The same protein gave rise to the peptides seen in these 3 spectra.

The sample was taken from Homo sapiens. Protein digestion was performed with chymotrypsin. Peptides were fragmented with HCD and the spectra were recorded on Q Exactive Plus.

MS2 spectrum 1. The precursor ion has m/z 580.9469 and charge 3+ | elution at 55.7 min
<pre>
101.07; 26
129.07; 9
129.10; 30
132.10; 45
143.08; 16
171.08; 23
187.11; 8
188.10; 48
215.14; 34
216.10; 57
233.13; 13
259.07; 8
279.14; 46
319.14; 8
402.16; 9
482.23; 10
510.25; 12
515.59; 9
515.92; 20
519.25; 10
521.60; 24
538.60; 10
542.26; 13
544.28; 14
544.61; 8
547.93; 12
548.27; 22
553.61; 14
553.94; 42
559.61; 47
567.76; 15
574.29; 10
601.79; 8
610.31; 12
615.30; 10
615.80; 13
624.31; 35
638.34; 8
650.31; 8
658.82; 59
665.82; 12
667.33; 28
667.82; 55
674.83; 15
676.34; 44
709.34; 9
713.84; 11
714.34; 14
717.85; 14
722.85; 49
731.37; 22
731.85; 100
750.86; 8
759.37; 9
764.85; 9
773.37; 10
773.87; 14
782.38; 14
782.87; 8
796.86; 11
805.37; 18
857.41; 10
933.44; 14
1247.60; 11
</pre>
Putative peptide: NTGEKTTMRDLSQM(ox)L (confidence 99%)
Ion assignments:
101.07,immonium Q
132.10,y1
188.10,a2
215.14,y2-CH4SO
216.10,b2
279.14,y2
402.16,b4
510.25,b9 2+
559.61,p-CH4SO 3+
567.76,b10 2+
615.30,b11-H2O 2+
615.80,b11-NH3 2+
624.31,b11 2+
658.82,b12-H2O 2+
667.82,b12 2+
714.34,b7-H2O
722.85,b13-H2O 2+
731.85,b13 2+
796.86,b14-NH3 2+
805.37,b14 2+
1247.60,b11

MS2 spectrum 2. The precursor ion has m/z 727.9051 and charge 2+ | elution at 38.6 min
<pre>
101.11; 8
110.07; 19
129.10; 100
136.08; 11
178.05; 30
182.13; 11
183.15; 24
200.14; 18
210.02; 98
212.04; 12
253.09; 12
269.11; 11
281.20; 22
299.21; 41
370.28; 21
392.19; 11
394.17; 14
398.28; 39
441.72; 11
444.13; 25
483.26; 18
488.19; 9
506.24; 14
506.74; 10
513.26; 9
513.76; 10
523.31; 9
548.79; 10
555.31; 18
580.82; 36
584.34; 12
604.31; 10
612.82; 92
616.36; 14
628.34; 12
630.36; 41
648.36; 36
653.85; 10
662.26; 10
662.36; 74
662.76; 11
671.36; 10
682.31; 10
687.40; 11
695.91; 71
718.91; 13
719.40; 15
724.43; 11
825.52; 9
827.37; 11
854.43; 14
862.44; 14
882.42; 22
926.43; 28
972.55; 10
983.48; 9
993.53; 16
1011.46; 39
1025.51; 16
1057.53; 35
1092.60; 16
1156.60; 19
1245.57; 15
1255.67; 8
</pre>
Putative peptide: KAVVGEKIM(ox)HDVI (confidence 99%)
Ion assignments:
101.11,a1
110.07,immonium H
182.13,b2-H2O
200.14,b2
281.20,b3-H2O
299.21,b3
370.28,a4
398.28,b4
483.26,y4
555.31,b10 2+
584.34,b6
604.31,b11-NH3 2+
612.82,b11 2+
628.34,y11 2+
653.85,b12-NH3 2+
662.36,b12 2+
695.91,p-CH4SO 2+
825.52,b8
854.43,y7-NH3
972.55,b9
983.48,y8-NH3
993.53,y9-CH4SO
1057.53,y9
1092.60,y10-CH4SO
1156.60,y10
1255.67,y11

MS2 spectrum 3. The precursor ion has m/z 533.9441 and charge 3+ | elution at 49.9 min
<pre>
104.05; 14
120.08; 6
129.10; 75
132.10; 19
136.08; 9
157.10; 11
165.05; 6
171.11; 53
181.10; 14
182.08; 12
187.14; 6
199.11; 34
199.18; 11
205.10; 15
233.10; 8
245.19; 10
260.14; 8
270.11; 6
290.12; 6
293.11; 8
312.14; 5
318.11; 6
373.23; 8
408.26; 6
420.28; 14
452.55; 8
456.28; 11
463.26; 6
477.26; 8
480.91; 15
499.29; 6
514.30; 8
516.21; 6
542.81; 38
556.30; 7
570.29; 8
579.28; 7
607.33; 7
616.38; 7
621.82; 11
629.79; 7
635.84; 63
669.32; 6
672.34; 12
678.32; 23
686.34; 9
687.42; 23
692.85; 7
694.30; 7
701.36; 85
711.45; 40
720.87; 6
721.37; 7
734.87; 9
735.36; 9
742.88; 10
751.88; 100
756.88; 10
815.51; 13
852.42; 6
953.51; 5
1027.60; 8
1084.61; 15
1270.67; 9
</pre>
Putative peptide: PTMGEGPDKARSQLL (confidence 99%)
Ion assignments:
104.05,immonium M
132.10,y1
171.11,a2
181.10,b2-H2O
199.11,b2
205.10,internal TM-CO
233.10,internal TM
245.19,y2
270.11,internal GPD
290.12,internal TMG
312.14,b3-H2O
318.11,internal MGE
408.26,y7 2+
514.30,y9 2+
516.21,b5
542.81,y10 2+
607.33,y11 2+
616.38,y5
635.84,y12 2+
669.32,b13-H2O 2+
678.32,b13 2+
687.42,y6
692.85,y13-NH3 2+
701.36,y13 2+
734.87,b14 2+
735.36,b14 2+ 13C
742.88,y14-H2O 2+
751.88,y14 2+
815.51,y7
1027.60,y9
1084.61,y10
1270.67,y12

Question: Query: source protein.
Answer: Syntaxin-binding protein 1 (STXBP1, P61764).

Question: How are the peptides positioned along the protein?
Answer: KAVVGEKIMHDVI (7-19), PTMGEGPDKARSQLL (217-231), NTGEKTTMRDLSQML (317-331).

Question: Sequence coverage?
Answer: 43 of the 594 residues, or 7%.